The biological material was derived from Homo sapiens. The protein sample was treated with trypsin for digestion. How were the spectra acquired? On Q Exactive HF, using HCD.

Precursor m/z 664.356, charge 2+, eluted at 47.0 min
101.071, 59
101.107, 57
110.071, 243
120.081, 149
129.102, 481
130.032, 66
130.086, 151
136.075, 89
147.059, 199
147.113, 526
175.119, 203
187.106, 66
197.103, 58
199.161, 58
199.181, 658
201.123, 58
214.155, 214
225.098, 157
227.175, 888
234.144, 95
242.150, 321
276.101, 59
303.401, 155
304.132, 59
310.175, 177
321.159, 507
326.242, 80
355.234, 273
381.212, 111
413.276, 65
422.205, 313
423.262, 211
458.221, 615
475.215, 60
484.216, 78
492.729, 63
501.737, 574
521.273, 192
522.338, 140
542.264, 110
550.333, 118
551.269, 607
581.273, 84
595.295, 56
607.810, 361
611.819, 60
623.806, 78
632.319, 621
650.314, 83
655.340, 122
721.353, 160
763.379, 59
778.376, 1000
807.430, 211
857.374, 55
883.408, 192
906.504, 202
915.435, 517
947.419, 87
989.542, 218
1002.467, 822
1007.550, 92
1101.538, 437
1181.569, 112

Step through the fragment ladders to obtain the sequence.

Precursor m/z 664.356 at 2+ works out to 1326.697 Da neutral mass.

Series: y; read from: C-terminus; start: water plus a proton (19.018):
y1 147.113: +128.095 = K
y2 321.159: +174.046 = C(+71.04)
y3 422.205: +101.046 = T
y4 521.273: +99.068 = V
y5 650.314: +129.041 = E
y6 721.353: +71.039 = A
y7 778.376: +57.023 = G
y8 915.435: +137.059 = H
y9 1002.467: +87.032 = S
y10 1101.538: +99.071 = V
How far from the last y ion to MH+? 226.17 = tentatively L/I + L/I

Stepping through the b ions from the N-terminus, beginning from a proton (1.007):
b2 227.175: +226.168 = tentatively L/I + L/I
b3 326.242: +99.067 = V
b4 413.276: +87.034 = S
b5 550.333: +137.057 = H
b ion 807.430: +257.097 = possibly A + W, or E + Q
b ion 906.504: +99.074 = V
b ion 1007.550: +101.046 = T
From the last b ion up to MH+ less water: 302.14 = possibly C(+71.04) + K

Partial sequence: [226.168 Da]VSHGAEVTC[Propionamide]K.

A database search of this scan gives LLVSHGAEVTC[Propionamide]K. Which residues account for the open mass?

226.168: LL, 226.168 by calculation
Peptide mass: 1326.697 Da (calculated).

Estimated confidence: secure
Peaks accounted for: 147.113 y1, 321.159 y2, 422.205 y3, 521.273 y4, 650.314 y5, 721.353 y6, 778.376 y7, 915.435 y8, 458.221 y8++, 1002.467 y9, 501.737 y9++, 1101.538 y10, 551.269 y10++, 607.810 y11++, 227.175 b2, 326.242 b3, 413.276 b4, 550.333 b5, 807.430 b8, 906.504 b9, 1007.550 b10, 129.102 y1-H2O, 130.086 y1-NH3, 304.132 y2-NH3, 492.729 y9-H2O++, 542.264 y10-H2O++, 989.542 b10-H2O, 199.181 a2, 522.338 a5, 187.106 int VS, 197.103 int SH-CO, 201.123 int VT, 225.098 int SH, 276.101 int TC[Propionamide], 101.107 imm(K), 110.071 imm(H)